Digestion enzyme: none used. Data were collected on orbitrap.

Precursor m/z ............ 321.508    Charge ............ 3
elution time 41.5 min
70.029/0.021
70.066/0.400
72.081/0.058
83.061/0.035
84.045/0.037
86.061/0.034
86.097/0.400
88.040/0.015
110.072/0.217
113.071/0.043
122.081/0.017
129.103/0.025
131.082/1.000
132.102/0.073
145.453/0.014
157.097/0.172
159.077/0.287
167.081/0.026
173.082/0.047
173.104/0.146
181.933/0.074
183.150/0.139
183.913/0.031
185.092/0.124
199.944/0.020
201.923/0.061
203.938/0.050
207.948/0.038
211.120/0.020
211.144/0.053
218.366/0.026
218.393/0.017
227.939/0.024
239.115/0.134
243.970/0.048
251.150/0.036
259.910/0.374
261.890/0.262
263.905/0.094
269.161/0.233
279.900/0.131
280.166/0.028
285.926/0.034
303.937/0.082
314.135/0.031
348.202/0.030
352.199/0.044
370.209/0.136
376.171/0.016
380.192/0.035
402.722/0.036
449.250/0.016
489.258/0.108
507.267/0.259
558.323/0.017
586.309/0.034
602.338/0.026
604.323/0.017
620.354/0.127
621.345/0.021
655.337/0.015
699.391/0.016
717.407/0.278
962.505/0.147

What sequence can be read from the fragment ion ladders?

The uncharged mass of the precursor at m/z 321.508 (3+) is 961.502 Da.

We read the y series from the C-terminus, starting from water plus a proton (19.018):
y1 132.102: +113.084 = L/I
y2 269.161: +137.059 = H
y3 370.209: +101.048 = T
y4 507.267: +137.058 = H
y5 620.354: +113.087 = L/I
y6 717.407: +97.053 = P
The whole peptide (MH+) lies 245.10 above the last y ion, matching a gap (could be M + N, in either order)

From these steps alone: {245.10}PLHTHL. Any L could be I.

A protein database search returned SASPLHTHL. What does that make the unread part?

SAS accounts for the 245.10 gap (calc. 245.101).
Whole peptide: calculated 961.498 Da, measured 961.502.

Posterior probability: 0.99
Annotated peaks: {"a2": 131.082, "immonium L/I": 86.097, "immonium P": 70.066, "b2": 159.077, "y6": 717.407, "y4": 507.267, "y2": 269.161, "immonium H": 110.072, "internal SP-CO": 157.097, "precursor": 962.505, "internal PL-CO": 183.150, "y3": 370.209, "internal HT": 239.115, "y5": 620.354, "internal SP": 185.092, "y4-H2O": 489.258, "y1": 132.102, "internal PL": 211.144, "y3-H2O": 352.199, "y2-H2O": 251.150, "y7²⁺": 402.722, "internal PLHTH": 586.309, "internal PLH": 348.202, "y5-H2O": 602.338, "internal SP-H2O": 167.081, "internal HT-CO": 211.120, "internal HTH": 376.171, "internal PLHT": 449.250, "y6-H2O": 699.391}